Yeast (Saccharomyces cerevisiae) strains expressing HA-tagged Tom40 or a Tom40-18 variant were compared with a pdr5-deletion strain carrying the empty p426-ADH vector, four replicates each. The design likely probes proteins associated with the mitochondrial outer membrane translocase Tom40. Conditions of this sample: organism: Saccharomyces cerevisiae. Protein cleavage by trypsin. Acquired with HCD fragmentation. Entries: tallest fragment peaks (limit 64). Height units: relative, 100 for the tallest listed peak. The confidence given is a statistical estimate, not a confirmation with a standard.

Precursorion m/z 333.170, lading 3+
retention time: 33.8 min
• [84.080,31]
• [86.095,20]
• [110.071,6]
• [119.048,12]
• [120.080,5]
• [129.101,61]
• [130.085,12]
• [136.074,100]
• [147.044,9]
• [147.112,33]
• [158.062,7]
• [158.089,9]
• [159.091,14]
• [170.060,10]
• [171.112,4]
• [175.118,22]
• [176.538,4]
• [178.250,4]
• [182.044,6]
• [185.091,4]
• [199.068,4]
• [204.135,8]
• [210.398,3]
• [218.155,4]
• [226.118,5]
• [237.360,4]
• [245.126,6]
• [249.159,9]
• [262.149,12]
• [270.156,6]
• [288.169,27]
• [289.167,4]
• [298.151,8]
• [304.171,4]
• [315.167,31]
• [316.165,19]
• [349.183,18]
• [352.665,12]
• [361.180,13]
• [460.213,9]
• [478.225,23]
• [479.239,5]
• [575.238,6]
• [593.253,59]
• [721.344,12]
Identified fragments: 175.118 y1 +R; 262.149 y2 +S; 349.183 y3 +S; 478.225 y4 +E; 593.253 y5 +D; 721.344 y6 +K; 361.180 y6^2; 245.126 y2-17; 460.213 y4-18; 575.238 y5-18; 352.665 y6-17^2; 249.159 a2; 84.080 imm(K-17); 86.095 imm(L/I); 136.074 imm(Y)
Ranking:
1. YIKDESSR [99%]
Modifications: none | Elemental formula: C42H68N12O16 | Calculated mass: 996.4876 Da | Matched intensity: 51% | Residues whose order the peaks leave open: Y1-I2